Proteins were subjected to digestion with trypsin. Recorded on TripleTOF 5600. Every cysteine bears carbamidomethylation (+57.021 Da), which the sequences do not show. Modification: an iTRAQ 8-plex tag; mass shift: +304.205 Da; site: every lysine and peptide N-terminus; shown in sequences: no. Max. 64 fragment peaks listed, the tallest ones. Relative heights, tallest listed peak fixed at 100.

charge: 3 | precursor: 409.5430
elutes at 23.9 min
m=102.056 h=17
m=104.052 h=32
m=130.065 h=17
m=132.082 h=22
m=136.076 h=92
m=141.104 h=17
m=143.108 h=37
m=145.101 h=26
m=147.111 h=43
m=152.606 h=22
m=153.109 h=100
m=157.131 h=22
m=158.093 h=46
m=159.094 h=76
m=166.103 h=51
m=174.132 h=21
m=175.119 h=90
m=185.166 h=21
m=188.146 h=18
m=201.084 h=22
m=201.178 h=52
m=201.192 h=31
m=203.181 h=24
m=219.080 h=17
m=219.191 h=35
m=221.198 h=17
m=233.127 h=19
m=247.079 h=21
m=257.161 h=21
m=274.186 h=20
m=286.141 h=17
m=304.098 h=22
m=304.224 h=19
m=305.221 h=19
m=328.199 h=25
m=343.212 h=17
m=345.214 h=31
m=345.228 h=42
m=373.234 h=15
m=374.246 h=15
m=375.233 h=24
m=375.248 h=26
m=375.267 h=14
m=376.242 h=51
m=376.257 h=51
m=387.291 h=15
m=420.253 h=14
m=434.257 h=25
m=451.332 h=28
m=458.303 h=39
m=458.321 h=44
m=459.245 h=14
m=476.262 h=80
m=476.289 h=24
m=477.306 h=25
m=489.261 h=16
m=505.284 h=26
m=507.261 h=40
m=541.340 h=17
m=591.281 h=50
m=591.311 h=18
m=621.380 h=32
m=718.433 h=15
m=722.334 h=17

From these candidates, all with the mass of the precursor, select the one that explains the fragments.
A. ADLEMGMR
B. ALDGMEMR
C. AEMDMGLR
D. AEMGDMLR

Option C: AEMDMGLR.

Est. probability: 99%
Fragment ions: 102.056 = imm(E), 104.052 = imm(M), 158.093 = y1-NH3, 175.119 = y1, 304.098 = internal DMG, 328.199 = y3-NH3, 345.228 = y3, 376.257 = b1, 459.245 = y4-NH3, 476.262 = y4, 477.306 = a2, 505.284 = b2, 591.281 = y5, 722.334 = y6